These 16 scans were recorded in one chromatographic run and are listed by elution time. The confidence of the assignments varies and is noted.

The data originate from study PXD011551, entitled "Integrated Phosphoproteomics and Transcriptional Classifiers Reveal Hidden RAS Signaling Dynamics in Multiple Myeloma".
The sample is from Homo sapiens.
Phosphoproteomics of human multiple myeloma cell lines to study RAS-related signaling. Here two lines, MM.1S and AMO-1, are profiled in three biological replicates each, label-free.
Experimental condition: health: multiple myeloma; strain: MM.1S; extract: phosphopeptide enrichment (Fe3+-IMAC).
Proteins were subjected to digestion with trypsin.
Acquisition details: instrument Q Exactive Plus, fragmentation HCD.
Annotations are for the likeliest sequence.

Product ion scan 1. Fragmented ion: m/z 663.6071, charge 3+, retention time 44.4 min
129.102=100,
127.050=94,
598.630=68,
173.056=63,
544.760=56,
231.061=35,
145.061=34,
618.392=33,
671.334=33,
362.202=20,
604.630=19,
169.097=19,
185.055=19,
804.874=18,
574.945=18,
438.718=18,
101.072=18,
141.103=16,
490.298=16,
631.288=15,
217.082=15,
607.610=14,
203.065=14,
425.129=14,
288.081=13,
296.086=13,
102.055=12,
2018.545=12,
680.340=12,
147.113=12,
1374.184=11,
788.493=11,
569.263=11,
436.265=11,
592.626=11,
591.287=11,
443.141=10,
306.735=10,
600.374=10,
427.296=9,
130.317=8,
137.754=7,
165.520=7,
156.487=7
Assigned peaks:
129.102  y1-H2O
173.056  b2
145.061  a2
618.392  y5
362.202  y3
490.298  y4
288.081  b3
102.055  immonium E
680.340  y12-H3PO4++
147.113  y1
788.493  y7
600.374  y5-H2O
Likeliest peptide: GDDDEES[Phospho]DEEAVKKTNK
Confidence in the match: 98%
Next best: n/a
PTMs: phosphorylation on S7
Mass error: +5.0 ppm
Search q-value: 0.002
Taxon: Homo sapiens
Stretches of unproven order: G1-D2, D4-E10, A11-V12, T15-N16

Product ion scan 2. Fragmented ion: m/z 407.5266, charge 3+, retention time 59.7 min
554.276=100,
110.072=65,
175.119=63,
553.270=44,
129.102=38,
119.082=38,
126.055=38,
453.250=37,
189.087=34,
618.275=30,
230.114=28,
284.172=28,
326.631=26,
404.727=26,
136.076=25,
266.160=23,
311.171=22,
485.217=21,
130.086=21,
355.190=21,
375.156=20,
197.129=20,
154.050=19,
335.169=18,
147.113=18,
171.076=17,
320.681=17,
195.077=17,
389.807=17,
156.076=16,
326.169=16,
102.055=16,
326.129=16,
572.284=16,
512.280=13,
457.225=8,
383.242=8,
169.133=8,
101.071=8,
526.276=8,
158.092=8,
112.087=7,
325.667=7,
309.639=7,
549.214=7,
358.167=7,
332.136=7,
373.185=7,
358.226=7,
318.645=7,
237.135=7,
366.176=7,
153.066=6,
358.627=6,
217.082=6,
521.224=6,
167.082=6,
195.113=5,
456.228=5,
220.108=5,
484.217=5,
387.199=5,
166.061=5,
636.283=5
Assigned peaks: nothing assigned
Likeliest peptide: none found

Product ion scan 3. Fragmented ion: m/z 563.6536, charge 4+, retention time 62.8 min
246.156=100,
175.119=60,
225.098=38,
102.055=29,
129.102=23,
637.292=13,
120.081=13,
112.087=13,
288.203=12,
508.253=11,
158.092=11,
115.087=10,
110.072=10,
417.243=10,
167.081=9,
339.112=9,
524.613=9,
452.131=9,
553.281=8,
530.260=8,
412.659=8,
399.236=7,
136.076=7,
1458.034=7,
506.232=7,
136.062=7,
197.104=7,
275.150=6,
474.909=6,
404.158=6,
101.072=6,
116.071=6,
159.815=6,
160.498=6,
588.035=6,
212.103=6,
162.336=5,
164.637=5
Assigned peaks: nothing assigned
Likeliest peptide: none found

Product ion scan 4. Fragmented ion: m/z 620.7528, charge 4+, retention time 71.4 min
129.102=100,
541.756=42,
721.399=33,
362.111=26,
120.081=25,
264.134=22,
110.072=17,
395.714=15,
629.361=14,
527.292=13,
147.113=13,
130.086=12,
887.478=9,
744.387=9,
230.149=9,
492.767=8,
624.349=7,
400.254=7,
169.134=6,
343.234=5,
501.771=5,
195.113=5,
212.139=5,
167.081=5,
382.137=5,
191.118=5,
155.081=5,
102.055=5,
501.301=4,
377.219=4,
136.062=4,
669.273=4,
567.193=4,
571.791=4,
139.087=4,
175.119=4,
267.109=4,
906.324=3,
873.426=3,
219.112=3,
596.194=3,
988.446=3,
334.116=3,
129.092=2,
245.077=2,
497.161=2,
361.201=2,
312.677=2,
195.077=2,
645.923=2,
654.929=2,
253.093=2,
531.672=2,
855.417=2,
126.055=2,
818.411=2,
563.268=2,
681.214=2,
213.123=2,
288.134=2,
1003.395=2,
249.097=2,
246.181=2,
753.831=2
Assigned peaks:
129.102  y1-H2O
120.081  immonium F
110.072  immonium H
629.361  y7
147.113  y1
130.086  y1-NH3
230.149  b2
400.254  y4
343.234  y3
212.139  b2-H2O
382.137  DEH internal
102.055  immonium E
501.301  y5
377.219  b3
497.161  DDEH internal
855.417  y9-NH3
213.123  b2-NH3
246.181  y2
Likeliest peptide: TKFAS[Phospho]DDEHDEHDENGATGPVK at M+1
Confidence in the match: 90%
Next best: n/a
PTMs: phosphorylation on S5
Stretches of unproven order: T1-K2, A4-N15, G16-A17

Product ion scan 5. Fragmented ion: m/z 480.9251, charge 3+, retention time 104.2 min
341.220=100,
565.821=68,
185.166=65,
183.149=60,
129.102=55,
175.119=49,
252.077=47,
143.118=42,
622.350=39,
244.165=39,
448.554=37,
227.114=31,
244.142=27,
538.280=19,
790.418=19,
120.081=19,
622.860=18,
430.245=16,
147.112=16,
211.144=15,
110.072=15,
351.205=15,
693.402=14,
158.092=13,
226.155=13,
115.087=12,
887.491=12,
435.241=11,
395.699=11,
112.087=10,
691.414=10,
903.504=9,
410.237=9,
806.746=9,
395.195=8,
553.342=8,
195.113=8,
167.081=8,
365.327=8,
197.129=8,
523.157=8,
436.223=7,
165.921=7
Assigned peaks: nothing assigned
Likeliest peptide: unknown

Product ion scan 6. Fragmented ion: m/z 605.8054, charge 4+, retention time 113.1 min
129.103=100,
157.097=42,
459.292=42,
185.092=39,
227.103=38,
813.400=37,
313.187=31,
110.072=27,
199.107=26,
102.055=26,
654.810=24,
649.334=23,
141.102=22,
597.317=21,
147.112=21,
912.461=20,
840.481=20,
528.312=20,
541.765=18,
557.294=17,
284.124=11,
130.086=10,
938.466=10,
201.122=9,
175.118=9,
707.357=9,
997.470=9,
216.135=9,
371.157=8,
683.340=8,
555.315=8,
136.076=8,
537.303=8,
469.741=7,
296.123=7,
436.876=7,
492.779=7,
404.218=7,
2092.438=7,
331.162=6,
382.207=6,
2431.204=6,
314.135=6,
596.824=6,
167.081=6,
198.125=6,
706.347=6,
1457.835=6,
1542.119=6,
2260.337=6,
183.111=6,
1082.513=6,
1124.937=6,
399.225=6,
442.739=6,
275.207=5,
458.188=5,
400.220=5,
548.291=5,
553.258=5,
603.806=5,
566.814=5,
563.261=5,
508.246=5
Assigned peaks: nothing assigned
Likeliest peptide: unidentified

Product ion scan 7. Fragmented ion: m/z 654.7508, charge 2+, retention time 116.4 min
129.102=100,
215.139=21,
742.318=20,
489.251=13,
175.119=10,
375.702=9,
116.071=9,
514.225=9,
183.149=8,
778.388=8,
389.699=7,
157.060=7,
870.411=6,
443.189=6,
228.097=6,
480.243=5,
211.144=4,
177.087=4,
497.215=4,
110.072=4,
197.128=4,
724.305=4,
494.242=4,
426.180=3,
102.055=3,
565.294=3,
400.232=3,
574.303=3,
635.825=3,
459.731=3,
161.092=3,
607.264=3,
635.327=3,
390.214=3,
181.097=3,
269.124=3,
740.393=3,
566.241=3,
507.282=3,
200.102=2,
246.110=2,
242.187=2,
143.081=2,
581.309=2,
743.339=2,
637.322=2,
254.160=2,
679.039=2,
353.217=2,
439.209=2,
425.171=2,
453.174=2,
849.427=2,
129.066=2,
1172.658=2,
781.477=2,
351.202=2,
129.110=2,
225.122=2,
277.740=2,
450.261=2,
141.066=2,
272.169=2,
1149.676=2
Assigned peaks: nothing assigned
Likeliest peptide: no peptide assigned

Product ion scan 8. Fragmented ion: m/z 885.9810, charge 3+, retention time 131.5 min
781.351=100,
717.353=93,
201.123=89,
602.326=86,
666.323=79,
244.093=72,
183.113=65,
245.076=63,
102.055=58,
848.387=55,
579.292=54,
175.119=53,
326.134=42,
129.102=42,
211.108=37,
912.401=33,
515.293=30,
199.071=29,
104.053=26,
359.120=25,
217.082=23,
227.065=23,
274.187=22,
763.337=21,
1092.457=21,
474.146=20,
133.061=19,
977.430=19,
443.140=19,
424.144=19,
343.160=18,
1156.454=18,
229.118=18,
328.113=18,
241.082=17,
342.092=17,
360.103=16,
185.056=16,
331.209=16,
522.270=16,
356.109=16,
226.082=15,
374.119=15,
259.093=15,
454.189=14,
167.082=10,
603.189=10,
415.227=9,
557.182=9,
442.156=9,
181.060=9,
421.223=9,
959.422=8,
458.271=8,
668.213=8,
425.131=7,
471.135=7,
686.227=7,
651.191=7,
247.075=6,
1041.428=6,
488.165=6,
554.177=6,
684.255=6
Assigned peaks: nothing assigned
Likeliest peptide: no peptide assigned

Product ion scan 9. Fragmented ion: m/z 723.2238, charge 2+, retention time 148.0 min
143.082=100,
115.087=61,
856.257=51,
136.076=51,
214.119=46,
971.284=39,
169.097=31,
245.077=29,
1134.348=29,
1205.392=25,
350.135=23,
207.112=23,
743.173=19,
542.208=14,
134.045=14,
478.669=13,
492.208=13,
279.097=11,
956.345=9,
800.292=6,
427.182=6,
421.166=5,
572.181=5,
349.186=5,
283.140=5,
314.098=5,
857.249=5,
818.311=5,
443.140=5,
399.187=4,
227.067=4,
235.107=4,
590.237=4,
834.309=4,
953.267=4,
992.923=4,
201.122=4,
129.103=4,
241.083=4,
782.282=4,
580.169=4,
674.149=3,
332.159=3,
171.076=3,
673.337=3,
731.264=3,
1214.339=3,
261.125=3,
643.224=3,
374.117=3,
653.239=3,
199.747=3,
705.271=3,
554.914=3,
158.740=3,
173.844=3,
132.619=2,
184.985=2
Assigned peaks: nothing assigned
Likeliest peptide: no peptide assigned

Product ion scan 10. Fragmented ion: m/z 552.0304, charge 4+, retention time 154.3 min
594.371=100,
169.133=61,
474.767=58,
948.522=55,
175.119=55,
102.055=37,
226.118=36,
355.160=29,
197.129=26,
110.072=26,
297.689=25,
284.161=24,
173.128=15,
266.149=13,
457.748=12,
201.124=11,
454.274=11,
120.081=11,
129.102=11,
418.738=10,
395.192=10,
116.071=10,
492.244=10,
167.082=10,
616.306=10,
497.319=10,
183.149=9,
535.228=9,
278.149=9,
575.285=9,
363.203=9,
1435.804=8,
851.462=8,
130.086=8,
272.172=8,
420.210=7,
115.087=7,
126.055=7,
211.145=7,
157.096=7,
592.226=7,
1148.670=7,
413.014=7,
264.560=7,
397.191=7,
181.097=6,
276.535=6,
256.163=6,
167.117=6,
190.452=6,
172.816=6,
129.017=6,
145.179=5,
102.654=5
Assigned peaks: nothing assigned
Likeliest peptide: unidentified

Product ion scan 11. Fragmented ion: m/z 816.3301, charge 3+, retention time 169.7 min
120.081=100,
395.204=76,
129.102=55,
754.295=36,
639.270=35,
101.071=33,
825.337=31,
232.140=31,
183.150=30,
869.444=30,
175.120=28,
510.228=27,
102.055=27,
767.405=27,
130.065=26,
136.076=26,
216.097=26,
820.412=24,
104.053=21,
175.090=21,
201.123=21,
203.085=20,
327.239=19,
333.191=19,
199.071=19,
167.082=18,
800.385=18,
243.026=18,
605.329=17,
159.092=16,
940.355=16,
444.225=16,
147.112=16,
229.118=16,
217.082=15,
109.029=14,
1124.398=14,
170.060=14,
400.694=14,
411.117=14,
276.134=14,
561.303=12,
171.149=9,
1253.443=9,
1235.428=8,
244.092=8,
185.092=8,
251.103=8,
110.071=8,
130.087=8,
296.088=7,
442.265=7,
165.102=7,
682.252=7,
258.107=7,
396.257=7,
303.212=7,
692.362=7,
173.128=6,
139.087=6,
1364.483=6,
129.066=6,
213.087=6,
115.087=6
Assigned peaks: nothing assigned
Likeliest peptide: no confident match

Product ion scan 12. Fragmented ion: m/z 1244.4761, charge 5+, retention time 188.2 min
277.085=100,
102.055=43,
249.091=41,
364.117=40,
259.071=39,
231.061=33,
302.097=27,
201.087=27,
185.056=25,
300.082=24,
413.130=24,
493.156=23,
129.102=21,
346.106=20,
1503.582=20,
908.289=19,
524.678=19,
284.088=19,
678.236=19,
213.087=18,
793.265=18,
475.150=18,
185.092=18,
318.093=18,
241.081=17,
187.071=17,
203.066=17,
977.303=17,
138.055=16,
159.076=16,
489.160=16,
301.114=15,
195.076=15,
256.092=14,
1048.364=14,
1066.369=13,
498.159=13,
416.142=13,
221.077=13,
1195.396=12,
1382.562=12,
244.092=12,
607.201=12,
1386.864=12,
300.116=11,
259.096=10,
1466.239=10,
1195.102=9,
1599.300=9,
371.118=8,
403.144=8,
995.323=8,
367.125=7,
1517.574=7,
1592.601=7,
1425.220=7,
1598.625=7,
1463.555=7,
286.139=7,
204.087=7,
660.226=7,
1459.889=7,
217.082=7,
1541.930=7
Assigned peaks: nothing assigned
Likeliest peptide: unassigned

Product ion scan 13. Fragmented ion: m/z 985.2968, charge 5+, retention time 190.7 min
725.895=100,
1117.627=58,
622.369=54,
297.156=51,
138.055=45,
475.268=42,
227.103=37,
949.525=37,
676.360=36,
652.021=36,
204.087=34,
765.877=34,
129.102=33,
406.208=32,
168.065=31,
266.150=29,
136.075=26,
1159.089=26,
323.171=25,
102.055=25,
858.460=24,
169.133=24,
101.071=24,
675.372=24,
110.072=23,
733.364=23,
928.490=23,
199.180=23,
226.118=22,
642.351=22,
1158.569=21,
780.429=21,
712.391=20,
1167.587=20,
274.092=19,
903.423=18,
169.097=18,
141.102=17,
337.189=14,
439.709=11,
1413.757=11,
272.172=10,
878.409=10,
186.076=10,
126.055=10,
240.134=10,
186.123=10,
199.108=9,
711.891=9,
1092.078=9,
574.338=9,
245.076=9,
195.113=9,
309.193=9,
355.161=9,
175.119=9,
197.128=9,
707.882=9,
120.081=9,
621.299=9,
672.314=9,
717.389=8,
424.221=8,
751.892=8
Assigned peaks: nothing assigned
Likeliest peptide: no confident match

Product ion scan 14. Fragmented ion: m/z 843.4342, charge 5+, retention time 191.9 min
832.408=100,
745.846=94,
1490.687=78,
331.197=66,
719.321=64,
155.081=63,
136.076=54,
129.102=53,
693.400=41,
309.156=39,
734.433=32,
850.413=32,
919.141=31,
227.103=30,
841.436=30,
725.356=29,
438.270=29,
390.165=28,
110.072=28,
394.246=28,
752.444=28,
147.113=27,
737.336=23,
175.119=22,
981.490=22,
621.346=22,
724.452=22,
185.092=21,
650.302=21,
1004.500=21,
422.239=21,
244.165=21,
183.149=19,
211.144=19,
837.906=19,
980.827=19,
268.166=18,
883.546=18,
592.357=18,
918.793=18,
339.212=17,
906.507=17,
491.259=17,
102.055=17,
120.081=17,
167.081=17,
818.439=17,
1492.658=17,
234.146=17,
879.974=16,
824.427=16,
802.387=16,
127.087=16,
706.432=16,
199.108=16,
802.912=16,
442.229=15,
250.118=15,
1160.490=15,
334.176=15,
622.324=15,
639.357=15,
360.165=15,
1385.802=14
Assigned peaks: nothing assigned
Likeliest peptide: unknown

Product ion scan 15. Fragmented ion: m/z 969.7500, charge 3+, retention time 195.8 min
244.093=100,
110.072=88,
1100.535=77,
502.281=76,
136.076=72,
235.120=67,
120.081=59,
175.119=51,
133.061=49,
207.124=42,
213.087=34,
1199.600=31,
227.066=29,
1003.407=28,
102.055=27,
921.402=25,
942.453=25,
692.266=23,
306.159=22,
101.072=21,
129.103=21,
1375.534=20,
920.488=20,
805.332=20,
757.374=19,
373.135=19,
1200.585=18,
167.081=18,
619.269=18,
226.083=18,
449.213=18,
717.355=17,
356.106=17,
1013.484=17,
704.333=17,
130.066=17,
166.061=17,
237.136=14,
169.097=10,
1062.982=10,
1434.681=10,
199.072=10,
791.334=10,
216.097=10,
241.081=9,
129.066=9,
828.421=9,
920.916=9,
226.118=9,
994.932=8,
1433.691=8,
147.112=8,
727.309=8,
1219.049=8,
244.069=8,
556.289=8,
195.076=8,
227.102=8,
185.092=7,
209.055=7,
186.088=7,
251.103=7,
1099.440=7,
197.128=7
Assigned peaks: nothing assigned
Likeliest peptide: not identified

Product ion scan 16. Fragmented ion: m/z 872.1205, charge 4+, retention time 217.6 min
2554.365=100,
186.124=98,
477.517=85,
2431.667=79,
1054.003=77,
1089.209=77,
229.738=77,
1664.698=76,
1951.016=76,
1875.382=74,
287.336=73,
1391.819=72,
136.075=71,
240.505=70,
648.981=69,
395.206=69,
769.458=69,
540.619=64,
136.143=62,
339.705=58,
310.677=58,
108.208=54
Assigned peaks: nothing assigned
Likeliest peptide: not identified